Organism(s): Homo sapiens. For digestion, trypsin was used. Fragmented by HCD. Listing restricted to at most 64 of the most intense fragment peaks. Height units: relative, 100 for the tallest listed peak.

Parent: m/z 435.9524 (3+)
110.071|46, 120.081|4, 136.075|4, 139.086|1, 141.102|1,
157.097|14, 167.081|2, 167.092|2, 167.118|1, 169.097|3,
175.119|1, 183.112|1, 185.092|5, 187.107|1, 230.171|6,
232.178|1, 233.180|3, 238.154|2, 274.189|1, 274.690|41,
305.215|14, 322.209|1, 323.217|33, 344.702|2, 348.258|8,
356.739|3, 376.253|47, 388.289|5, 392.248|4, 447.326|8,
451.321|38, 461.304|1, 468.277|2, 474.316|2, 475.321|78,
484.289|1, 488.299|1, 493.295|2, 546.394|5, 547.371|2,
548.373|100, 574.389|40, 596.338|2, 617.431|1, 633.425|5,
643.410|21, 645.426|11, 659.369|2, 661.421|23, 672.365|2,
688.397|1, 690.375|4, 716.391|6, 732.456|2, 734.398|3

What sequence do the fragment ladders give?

The precursor ion (m/z 435.9524, charge 3+) has a neutral mass of 1304.835 Da.

y series, C-terminal residue first, counted from water plus a proton (19.018):
y1 451.321: +432.303 = K(+304.21)
y2 548.373: +97.052 = P
y3 645.426: +97.053 = P
y4 732.456: +87.030 = S
Beyond the last y ion, up to the whole peptide (MH+): 573.39 = a gap, perhaps L/I + R, after taking off the terminal +304.21

b ions: N-terminus first, starting mass one proton (1.007):
b1 376.253: +375.246 = A with the terminal +304.21
b2 475.321: +99.068 = V
b3 574.389: +99.068 = V
b4 661.421: +87.032 = S
Spacing between the final b ion and MH+ minus water: 626.41 = a gap, left open

Sequence matched: [TMTpro]-AVVSPPK[TMTpro] (theoretical mass 1304.831 Da).

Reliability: near certain
Peak labels:
ion	m/z
int. SP-28	157.097
int. SP-18	167.081
int. VS-18	169.097
int. SP	185.092
int. VS	187.107
y2(2+)	274.690
tag ion	305.215
y3(2+)	323.217
a1	348.258
b1	376.253
a2	447.326
y1	451.321
b2	475.321
a3	546.394
y2	548.373
b3	574.389
a4	633.425
b4-18	643.410
y3	645.426
b4	661.421
y4	732.456